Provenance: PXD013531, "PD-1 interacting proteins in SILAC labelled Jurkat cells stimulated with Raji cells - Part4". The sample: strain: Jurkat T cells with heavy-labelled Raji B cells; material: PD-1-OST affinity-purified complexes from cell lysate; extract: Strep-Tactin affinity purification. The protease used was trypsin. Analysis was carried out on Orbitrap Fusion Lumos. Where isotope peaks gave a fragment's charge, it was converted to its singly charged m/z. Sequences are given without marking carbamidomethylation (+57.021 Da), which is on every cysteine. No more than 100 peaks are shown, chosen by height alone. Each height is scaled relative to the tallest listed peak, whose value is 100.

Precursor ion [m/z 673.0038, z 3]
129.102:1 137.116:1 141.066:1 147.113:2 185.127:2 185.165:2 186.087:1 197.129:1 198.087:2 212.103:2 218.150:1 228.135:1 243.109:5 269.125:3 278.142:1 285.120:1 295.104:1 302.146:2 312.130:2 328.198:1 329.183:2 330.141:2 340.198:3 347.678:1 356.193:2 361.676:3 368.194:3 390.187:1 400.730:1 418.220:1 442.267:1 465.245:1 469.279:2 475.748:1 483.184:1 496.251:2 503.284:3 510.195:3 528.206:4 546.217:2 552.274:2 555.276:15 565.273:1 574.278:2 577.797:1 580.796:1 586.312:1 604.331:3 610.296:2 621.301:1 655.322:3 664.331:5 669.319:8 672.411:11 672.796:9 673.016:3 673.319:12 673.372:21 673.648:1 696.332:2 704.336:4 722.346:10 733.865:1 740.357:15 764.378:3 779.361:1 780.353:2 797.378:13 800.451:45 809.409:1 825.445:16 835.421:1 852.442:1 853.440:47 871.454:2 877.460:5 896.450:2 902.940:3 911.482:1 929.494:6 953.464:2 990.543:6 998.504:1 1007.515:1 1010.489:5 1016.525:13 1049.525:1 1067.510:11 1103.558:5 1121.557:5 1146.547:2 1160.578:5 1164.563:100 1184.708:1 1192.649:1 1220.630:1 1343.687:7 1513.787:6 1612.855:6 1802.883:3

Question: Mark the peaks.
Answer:
m/z 185.127: y1 +R[Label:13C(6)15N(4)]
m/z 555.276: y5
m/z 278.142: y5²⁺
m/z 669.319: y6 +N
m/z 797.378: y7 +Q
m/z 896.450: y8 +V
m/z 953.464: y9 +G
m/z 1010.489: y10 +G
m/z 1067.510: y11 +G
m/z 1164.563: y12 +P
m/z 465.245: b4
m/z 552.274: b5 +S
m/z 740.357: b7 +ST
m/z 853.440: b8 +L
m/z 475.748: b9²⁺ +P
m/z 1007.515: b10 +G
m/z 1121.557: b12 +GG
m/z 1220.630: b13 +V
m/z 779.361: y7-H2O
m/z 780.353: y7-NH3
m/z 390.187: y7-H2O²⁺
m/z 1146.547: y12-H2O
m/z 574.278: y12-NH3²⁺
m/z 621.301: b6-H2O
m/z 722.346: b7-H2O
m/z 361.676: b7-H2O²⁺
m/z 418.220: b8-H2O²⁺
m/z 825.445: a8
m/z 212.103: int. NP
m/z 228.135: int. VQ
m/z 243.109: int. QN
m/z 269.125: int. PGGG
m/z 368.194: int. PGGGV
m/z 496.251: int. PGGGVQ

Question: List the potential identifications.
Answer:
* R[Label:13C(6)15N(4)]NPSSSTLPGGGVQNPSADR[Label:13C(6)15N(4)] (confidence 0.99)

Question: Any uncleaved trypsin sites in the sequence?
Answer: Missed sites: 0.

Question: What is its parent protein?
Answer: ADP-ribosylation factor-binding protein GGA2 (GGA2, Q9UJY4), residues 397 to 416.

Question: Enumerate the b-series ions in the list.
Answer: b4, b5, b7, b8, b9, b10, b12 and b13.

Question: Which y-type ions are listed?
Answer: y1, y5, y6, y7, y8, y9, y10, y11 and y12.